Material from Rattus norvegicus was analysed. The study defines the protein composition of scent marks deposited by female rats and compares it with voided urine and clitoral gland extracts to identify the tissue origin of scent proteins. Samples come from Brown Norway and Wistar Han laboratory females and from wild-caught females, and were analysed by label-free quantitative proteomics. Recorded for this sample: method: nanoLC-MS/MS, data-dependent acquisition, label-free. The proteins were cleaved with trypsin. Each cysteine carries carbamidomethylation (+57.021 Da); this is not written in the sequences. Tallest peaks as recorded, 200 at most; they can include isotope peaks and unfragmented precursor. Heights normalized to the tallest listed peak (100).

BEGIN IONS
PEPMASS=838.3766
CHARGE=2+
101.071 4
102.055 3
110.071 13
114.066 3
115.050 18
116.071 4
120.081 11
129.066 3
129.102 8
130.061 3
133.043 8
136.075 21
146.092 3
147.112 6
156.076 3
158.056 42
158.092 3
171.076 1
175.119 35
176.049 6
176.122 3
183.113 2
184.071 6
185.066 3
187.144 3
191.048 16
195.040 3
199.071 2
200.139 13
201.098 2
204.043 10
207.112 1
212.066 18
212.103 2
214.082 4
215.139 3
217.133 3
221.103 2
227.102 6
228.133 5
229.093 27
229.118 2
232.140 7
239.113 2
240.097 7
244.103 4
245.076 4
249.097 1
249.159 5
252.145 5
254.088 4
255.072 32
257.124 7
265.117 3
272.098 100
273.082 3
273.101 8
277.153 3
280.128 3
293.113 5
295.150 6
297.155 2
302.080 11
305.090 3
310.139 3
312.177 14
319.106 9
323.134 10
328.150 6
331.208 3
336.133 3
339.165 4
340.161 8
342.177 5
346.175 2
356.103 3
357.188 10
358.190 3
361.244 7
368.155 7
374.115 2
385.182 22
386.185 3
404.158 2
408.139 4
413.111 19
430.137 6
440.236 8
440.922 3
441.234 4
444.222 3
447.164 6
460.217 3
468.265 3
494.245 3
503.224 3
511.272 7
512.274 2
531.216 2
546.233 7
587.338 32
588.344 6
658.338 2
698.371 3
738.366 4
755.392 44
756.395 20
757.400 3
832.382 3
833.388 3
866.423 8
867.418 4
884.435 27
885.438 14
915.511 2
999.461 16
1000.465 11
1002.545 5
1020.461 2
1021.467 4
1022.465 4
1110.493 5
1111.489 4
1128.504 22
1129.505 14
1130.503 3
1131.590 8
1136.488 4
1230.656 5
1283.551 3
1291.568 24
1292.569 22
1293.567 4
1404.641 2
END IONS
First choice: (+43.01)-NNLYEDEPFAQHR 85%
Bond coverage: 12 of 12; Measured neutral mass: 1674.739 Da; Residues whose order the peaks leave open: none
Ion assignments: imm Q 101.071; imm E 102.055; imm H 110.071; imm F 120.081; a1 130.061; imm Y 136.075; b1 158.056; y1-NH3 158.092; y1 175.119; y1 iso1 176.122; int NL-CO 200.139; int EP 227.102; int NL 228.133; a2 244.103; int ED 245.076; int LY-CO 249.159; b2-H2O 254.088; b2-NH3 255.072; int YE-CO 265.117; b2 272.098; b2 iso1 273.101; int LY 277.153; int YE 293.113; y2-NH3 295.150; y2 312.177; a3 357.188; a3 iso1 358.190; b3-NH3 368.155; b3 385.182; b3 iso1 386.185; int YED 408.139; y3 440.236; int PFAQ 444.222; y4-NH3 494.245; y4 511.272; y4 iso1 512.274; b4-NH3 531.216; y5 658.338; y6-NH3 738.366; y6 755.392; y6 iso1 756.395; y6 iso2 757.400; y7-H2O 866.423; y7 884.435; y7 iso1 885.438; y8 999.461; y8 iso1 1000.465; y9-H2O 1110.493; y9-H2O iso1 1111.489; y9 1128.504; y9 iso1 1129.505; y9 iso2 1130.503; y10 1291.568; y10 iso1 1292.569; y10 iso2 1293.567; y11 1404.641